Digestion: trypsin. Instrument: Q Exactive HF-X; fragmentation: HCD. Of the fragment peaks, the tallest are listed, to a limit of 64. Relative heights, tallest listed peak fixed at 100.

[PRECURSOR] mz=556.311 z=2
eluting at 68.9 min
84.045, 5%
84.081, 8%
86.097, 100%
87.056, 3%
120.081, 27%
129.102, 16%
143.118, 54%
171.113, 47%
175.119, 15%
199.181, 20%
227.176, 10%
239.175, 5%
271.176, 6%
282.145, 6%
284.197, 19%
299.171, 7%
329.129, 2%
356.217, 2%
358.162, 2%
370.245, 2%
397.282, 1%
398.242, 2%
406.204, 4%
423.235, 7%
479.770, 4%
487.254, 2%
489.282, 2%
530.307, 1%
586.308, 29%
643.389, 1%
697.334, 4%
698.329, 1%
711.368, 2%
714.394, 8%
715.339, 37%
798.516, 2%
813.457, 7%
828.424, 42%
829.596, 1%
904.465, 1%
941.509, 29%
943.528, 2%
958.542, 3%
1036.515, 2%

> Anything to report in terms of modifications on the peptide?
No modification to report.

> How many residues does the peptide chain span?
Residues: 9.

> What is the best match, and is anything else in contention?
AVILEYFTR [almost certain, 99%]

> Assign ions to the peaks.
mz,ion
84.045,imm E-H2O
86.097,imm L/I
120.081,imm F
143.118,a2
171.113,b2
175.119,y1
199.181,IL-CO internal
227.176,IL internal
284.197,b3
356.217,ILE internal
397.282,b4
423.235,y3
697.334,y5-H2O
715.339,y5
828.424,y6
941.509,y7